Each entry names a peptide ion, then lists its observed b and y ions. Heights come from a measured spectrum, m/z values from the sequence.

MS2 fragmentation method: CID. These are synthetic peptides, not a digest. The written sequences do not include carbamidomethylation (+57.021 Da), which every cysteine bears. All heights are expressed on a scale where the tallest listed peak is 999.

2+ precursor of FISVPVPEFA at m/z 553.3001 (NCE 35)
peak 237.123 / 58 "y2"
peak 261.160 / 49 "b2"
peak 348.192 / 25 "b3"
peak 366.166 / 23 "y3"
peak 447.260 / 236 "b4"
peak 463.219 / 948 "y4"
peak 544.313 / 999 "b5"
peak 562.287 / 28 "y5"
peak 643.381 / 780 "b6"
peak 659.340 / 532 "y6"
peak 758.408 / 10 "y7"
peak 845.440 / 41 "y8"
peak 869.477 / 125 "b8"
peak 958.524 / 3 "y9"
peak 1016.545 / 50 "b9"

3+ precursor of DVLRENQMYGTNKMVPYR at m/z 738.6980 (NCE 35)
peak 215.103 / 14 "b2"
peak 307.169 / 4 "b5²⁺"
peak 328.187 / 10 "b3"
peak 333.176 / 4 "y5²⁺"
peak 338.182 / 26 "y2"
peak 364.190 / 12 "b6²⁺"
peak 397.223 / 61 "y6²⁺"
peak 428.220 / 117 "b7²⁺"
peak 435.235 / 653 "y3"
peak 454.245 / 62 "y7²⁺"
peak 484.288 / 82 "b4"
peak 504.768 / 60 "y8²⁺"
peak 533.279 / 122 "y9²⁺"
peak 534.303 / 483 "y4"
peak 575.271 / 34 "b9²⁺"
peak 603.782 / 36 "b10²⁺"
peak 613.330 / 93 "b5"
peak 614.811 / 149 "y10²⁺"
peak 654.306 / 53 "b11²⁺"
peak 665.344 / 999 "y5"
peak 680.331 / 83 "y11²⁺"
peak 711.328 / 106 "b12²⁺"
peak 727.373 / 577 "b6"
peak 744.360 / 44 "y12²⁺"
peak 775.375 / 99 "b13²⁺"
peak 793.439 / 257 "y6"
peak 801.382 / 102 "y13²⁺"
peak 840.895 / 325 "b14²⁺"
peak 855.432 / 392 "b7"
peak 865.903 / 61 "y14²⁺"
peak 890.429 / 338 "b15²⁺"
peak 907.482 / 355 "y7"
peak 938.956 / 20 "b16²⁺"
peak 943.954 / 45 "y15²⁺"
peak 986.472 / 582 "b8"
peak 1000.496 / 77 "y16²⁺"
peak 1008.530 / 115 "y8"
peak 1020.487 / 234 "b17²⁺"
peak 1065.551 / 332 "y9"
peak 1149.536 / 374 "b9"
peak 1206.557 / 117 "b10"
peak 1228.614 / 95 "y10"
peak 1307.605 / 114 "b11"
peak 1359.655 / 13 "y11"
peak 1421.648 / 96 "b12"
peak 1549.743 / 5 "b13"

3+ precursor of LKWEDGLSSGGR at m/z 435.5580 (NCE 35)
peak 145.085 / 8 "y3²⁺"
peak 175.119 / 81 "y1"
peak 188.601 / 76 "y4²⁺"
peak 232.117 / 379 "y5²⁺"
peak 232.140 / 379 "y2"
peak 242.186 / 120 "b2"
peak 279.158 / 5 "b4²⁺"
peak 289.162 / 575 "y3"
peak 317.169 / 14 "y7²⁺"
peak 336.671 / 75 "b5²⁺"
peak 365.182 / 107 "b6²⁺"
peak 374.683 / 90 "y8²⁺"
peak 376.194 / 603 "y4"
peak 421.724 / 848 "b7²⁺"
peak 428.266 / 100 "b3"
peak 463.226 / 999 "y5"
peak 465.240 / 278 "b8²⁺"
peak 508.756 / 111 "b9²⁺"
peak 532.244 / 181 "y10²⁺"
peak 537.267 / 72 "b10²⁺"
peak 557.308 / 128 "b4"
peak 565.777 / 14 "b11²⁺"
peak 576.310 / 31 "y6"
peak 596.291 / 117 "y11²⁺"
peak 633.331 / 26 "y7"
peak 672.335 / 89 "b5"
peak 729.357 / 100 "b6"
peak 748.358 / 10 "y8"
peak 842.441 / 239 "b7"
peak 929.473 / 43 "b8"

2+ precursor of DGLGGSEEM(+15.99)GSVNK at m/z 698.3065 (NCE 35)
peak 261.156 / 241 "y2"
peak 286.140 / 122 "b3"
peak 343.161 / 119 "b4"
peak 360.224 / 193 "y3"
peak 400.183 / 70 "b5"
peak 447.256 / 117 "y4"
peak 487.215 / 98 "b6"
peak 498.719 / 22 "y9²⁺"
peak 504.278 / 339 "y5"
peak 527.229 / 38 "y10²⁺"
peak 555.740 / 608 "y11²⁺"
peak 612.282 / 386 "y12²⁺"
peak 616.257 / 121 "b7"
peak 640.793 / 221 "y13²⁺"
peak 651.313 / 239 "y6"
peak 745.300 / 121 "b8"
peak 780.356 / 381 "y7"
peak 892.335 / 137 "b9"
peak 909.398 / 428 "y8"
peak 949.357 / 116 "b10"
peak 996.430 / 329 "y9"
peak 1036.389 / 172 "b11"
peak 1053.452 / 610 "y10"
peak 1110.473 / 999 "y11"
peak 1135.457 / 275 "b12"
peak 1249.500 / 189 "b13"
peak 1280.579 / 3 "y13"

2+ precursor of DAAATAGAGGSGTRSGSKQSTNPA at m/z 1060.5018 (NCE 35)
peak 301.151 / 11 "y3"
peak 402.198 / 5 "y4"
peak 489.230 / 14 "y5"
peak 558.252 / 22 "b7"
peak 617.289 / 11 "y6"
peak 617.313 / 11 "y12²⁺"
peak 629.289 / 41 "b8"
peak 686.310 / 10 "b9"
peak 717.850 / 44 "y15²⁺"
peak 743.332 / 5 "b10"
peak 752.361 / 5 "b18²⁺"
peak 781.880 / 31 "y17²⁺"
peak 810.390 / 93 "y18²⁺"
peak 816.390 / 86 "b19²⁺"
peak 830.364 / 3 "b11"
peak 832.416 / 13 "y8"
peak 845.909 / 42 "y19²⁺"
peak 887.385 / 8 "b12"
peak 889.437 / 16 "y9"
peak 896.433 / 32 "y20²⁺"
peak 910.430 / 39 "b21²⁺"
peak 931.951 / 26 "y21²⁺"
peak 967.452 / 999 "b22²⁺"
peak 967.470 / 999 "y22²⁺"
peak 976.469 / 107 "y10"
peak 1002.988 / 31 "y23²⁺"
peak 1015.978 / 57 "b23²⁺"
peak 1132.571 / 42 "y11"
peak 1144.534 / 114 "b14"
peak 1231.566 / 92 "b15"
peak 1233.618 / 27 "y12"
peak 1288.588 / 73 "b16"
peak 1290.640 / 52 "y13"
peak 1375.620 / 30 "b17"
peak 1377.672 / 32 "y14"
peak 1434.693 / 34 "y15"
peak 1491.715 / 94 "y16"
peak 1503.715 / 100 "b18"
peak 1562.752 / 16 "y17"
peak 1619.773 / 49 "y18"
peak 1631.773 / 74 "b19"
peak 1690.810 / 12 "y19"
peak 1791.858 / 5 "y20"
peak 1933.896 / 12 "b22"
peak 1933.932 / 12 "y22"

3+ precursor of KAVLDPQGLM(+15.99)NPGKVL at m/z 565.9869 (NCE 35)
peak 180.136 / 1 "y3²⁺"
peak 200.139 / 1 "b2"
peak 206.650 / 1 "b4²⁺"
peak 231.170 / 49 "y2"
peak 257.173 / 3 "y5²⁺"
peak 264.163 / 1 "b5²⁺"
peak 299.208 / 2 "b3"
peak 312.689 / 1 "b6²⁺"
peak 314.195 / 6 "y6²⁺"
peak 359.265 / 9 "y3"
peak 376.719 / 9 "b7²⁺"
peak 387.713 / 10 "y7²⁺"
peak 405.229 / 8 "b8²⁺"
peak 412.292 / 12 "b4"
peak 416.287 / 3 "y4"
peak 444.255 / 5 "y8²⁺"
peak 461.771 / 30 "b9²⁺"
peak 472.765 / 7 "y9²⁺"
peak 513.340 / 132 "y5"
peak 527.319 / 33 "b5"
peak 535.289 / 46 "b10²⁺"
peak 536.795 / 9 "y10²⁺"
peak 585.321 / 23 "y11²⁺"
peak 592.311 / 65 "b11²⁺"
peak 624.372 / 2 "b6"
peak 627.382 / 28 "y6"
peak 640.837 / 6 "b12²⁺"
peak 642.834 / 12 "y12²⁺"
peak 669.348 / 46 "b13²⁺"
peak 699.376 / 4 "y13²⁺"
peak 733.395 / 669 "b14²⁺"
peak 748.911 / 1 "y14²⁺"
peak 752.430 / 9 "b7"
peak 774.418 / 38 "y7"
peak 782.929 / 999 "b15²⁺"
peak 809.452 / 9 "b8"
peak 887.502 / 3 "y8"
peak 922.536 / 8 "b9"
peak 944.523 / 5 "y9"
peak 1069.571 / 4 "b10"
peak 1072.582 / 1 "y10"
peak 1169.635 / 1 "y11"
peak 1183.614 / 5 "b11"
peak 1337.688 / 1 "b13"

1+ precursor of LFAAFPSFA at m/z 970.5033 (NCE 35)
peak 332.197 / 57 "b3"
peak 403.234 / 93 "b4"
peak 421.208 / 999 "y4"
peak 550.302 / 258 "b5"
peak 568.277 / 195 "y5"
peak 639.314 / 54 "y6"
peak 647.355 / 36 "b6"
peak 710.351 / 88 "y7"
peak 734.387 / 115 "b7"
peak 857.419 / 9 "y8"
peak 881.456 / 638 "b8"

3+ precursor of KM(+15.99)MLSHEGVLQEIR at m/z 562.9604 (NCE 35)
peak 175.119 / 47 "y1"
peak 204.093 / 3 "b3²⁺"
peak 209.126 / 5 "y3²⁺"
peak 273.156 / 5 "y4²⁺"
peak 276.138 / 28 "b2"
peak 288.203 / 486 "y2"
peak 304.151 / 23 "b5²⁺"
peak 329.698 / 47 "y5²⁺"
peak 372.680 / 225 "b6²⁺"
peak 379.232 / 12 "y6²⁺"
peak 407.178 / 16 "b3"
peak 417.246 / 186 "y3"
peak 437.202 / 487 "b7²⁺"
peak 465.712 / 302 "b8²⁺"
peak 472.264 / 73 "y8²⁺"
peak 515.246 / 609 "b9²⁺"
peak 520.262 / 58 "b4"
peak 540.793 / 144 "y9²⁺"
peak 545.304 / 681 "y4"
peak 571.788 / 115 "b10²⁺"
peak 584.309 / 67 "y10²⁺"
peak 607.294 / 83 "b5"
peak 635.818 / 156 "b11²⁺"
peak 640.852 / 54 "y11²⁺"
peak 658.388 / 777 "y5"
peak 700.339 / 561 "b12²⁺"
peak 706.372 / 337 "y12²⁺"
peak 744.353 / 211 "b6"
peak 757.457 / 232 "y6"
peak 779.889 / 999 "y13²⁺"
peak 814.478 / 691 "y7"
peak 873.396 / 26 "b7"
peak 930.417 / 9 "b8"
peak 943.521 / 257 "y8"
peak 1029.486 / 23 "b9"
peak 1080.580 / 10 "y9"
peak 1142.570 / 17 "b10"
peak 1167.612 / 19 "y10"
peak 1280.696 / 3 "y11"

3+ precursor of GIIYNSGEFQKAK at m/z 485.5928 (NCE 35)
peak 147.113 / 5 "y1"
peak 171.113 / 50 "b2"
peak 218.150 / 3 "y2"
peak 237.655 / 1 "y4²⁺"
peak 284.197 / 27 "b3"
peak 311.190 / 3 "y5²⁺"
peak 346.245 / 17 "y3"
peak 375.711 / 5 "y6²⁺"
peak 404.222 / 19 "y7²⁺"
peak 447.260 / 41 "b4"
peak 447.738 / 41 "y8²⁺"
peak 474.303 / 91 "y4"
peak 504.759 / 34 "y9²⁺"
peak 561.303 / 4 "b5"
peak 586.291 / 281 "y10²⁺"
peak 619.314 / 13 "b11²⁺"
peak 621.372 / 16 "y5"
peak 642.833 / 999 "y11²⁺"
peak 648.335 / 2 "b6"
peak 654.833 / 10 "b12²⁺"
peak 699.375 / 7 "y12²⁺"
peak 705.357 / 1 "b7"
peak 807.436 / 4 "y7"
peak 834.399 / 1 "b8"
peak 894.468 / 1 "y8"
peak 1008.511 / 1 "y9"